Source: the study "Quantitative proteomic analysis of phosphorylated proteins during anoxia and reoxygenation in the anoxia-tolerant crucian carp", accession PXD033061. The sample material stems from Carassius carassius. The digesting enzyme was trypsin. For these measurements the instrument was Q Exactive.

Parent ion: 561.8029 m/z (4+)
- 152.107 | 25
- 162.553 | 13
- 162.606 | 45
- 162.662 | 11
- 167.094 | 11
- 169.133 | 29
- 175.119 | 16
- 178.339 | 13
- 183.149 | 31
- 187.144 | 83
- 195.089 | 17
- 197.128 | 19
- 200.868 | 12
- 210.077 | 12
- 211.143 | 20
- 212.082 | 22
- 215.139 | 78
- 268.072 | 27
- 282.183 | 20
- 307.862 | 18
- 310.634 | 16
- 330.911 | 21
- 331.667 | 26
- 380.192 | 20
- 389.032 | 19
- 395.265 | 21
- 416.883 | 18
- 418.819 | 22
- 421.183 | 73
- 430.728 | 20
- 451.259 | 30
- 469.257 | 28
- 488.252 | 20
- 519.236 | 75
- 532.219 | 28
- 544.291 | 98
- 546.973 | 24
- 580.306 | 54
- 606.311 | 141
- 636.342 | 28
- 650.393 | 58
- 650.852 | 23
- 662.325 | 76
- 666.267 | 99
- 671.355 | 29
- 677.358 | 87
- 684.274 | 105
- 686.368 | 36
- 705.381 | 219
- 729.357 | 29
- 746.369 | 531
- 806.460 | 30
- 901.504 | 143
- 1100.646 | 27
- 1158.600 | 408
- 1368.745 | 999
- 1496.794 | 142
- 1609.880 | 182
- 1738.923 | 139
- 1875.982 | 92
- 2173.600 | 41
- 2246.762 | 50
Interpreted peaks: 175.119 [y1], 519.236 [y4], 746.369 [y6], 544.291 [y9 2+], 1158.600 [y10], 636.342 [y11 2+], 1368.745 [y12], 1496.794 [y13], 1609.880 [y14], 1738.923 [y15], 580.306 [y15 3+], 1875.982 [y16], 677.358 [y18 3+], 215.139 [b2], 197.128 [b2-H2O], 187.144 [a2], 167.094 [int(GH-CO)], 183.149 [int(PL-CO)], 195.089 [int(GH)], 211.143 [int(PL)], 282.183 [int(PLA)], 380.192 [int(HEL)], 395.265 [int(PLAL)], 421.183 [int(PGHE)], 662.325 [int(PGHELQ)]
Rank 1: LTPGHELQPLALIDARPC(cam)SR
Confidence: very strong
Modified residues: carbamidomethylation on C18 | Chemical formula: C97H162N30O29S | Monoisotopic mass: 2243.1845 Da | Intensity explained: 68% | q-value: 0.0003